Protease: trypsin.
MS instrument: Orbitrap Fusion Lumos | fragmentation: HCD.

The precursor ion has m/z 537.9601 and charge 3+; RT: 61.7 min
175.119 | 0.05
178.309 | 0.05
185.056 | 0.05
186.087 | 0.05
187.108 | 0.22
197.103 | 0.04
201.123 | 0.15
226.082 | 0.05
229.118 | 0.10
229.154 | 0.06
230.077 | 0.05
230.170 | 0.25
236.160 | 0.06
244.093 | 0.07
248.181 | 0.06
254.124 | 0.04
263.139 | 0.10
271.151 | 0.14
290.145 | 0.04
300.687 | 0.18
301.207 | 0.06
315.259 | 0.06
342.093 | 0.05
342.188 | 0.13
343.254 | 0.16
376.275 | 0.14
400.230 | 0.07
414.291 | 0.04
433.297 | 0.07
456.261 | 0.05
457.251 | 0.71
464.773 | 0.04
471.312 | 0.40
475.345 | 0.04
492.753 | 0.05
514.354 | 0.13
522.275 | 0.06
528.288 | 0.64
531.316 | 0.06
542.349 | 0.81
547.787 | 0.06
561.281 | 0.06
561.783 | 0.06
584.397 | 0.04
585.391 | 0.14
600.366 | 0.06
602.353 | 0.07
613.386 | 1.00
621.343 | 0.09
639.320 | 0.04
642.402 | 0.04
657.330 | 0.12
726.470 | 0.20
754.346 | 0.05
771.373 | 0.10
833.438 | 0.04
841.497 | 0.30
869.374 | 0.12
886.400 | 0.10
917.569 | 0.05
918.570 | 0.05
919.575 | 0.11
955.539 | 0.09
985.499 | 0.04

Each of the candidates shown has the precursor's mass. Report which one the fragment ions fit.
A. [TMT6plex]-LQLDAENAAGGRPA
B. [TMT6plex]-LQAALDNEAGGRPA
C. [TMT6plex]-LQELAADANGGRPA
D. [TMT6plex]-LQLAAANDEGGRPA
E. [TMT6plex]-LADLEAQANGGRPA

Answer B: [TMT6plex]-LQAALDNEAGGRPA. Totals of matched b and y ions: 7 for A, 14 for B, 6 for C, 8 for D and 6 for E.

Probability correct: 99%
Ion assignments: y2 at 187.108; y4 at 400.230; y5 at 457.251; y6 at 528.288; y7 at 657.330; y8 at 771.373; y9 at 886.400; b1 at 343.254; b2 at 471.312; b3 at 542.349; b4 at 613.386; b5 at 726.470; b6 at 841.497; b7 at 955.539; y7-18 at 639.320; y8-17 at 754.346; y9-17 at 869.374; a1 at 315.259; a3 at 514.354; a4 at 585.391; int. AGG at 186.087; int. LD-28 at 201.123; int. NE-18 at 226.082; int. LD at 229.118; int. DN at 230.077; int. NE at 244.093; int. GGR at 271.151; int. AGGR at 342.188; intact tag at 230.170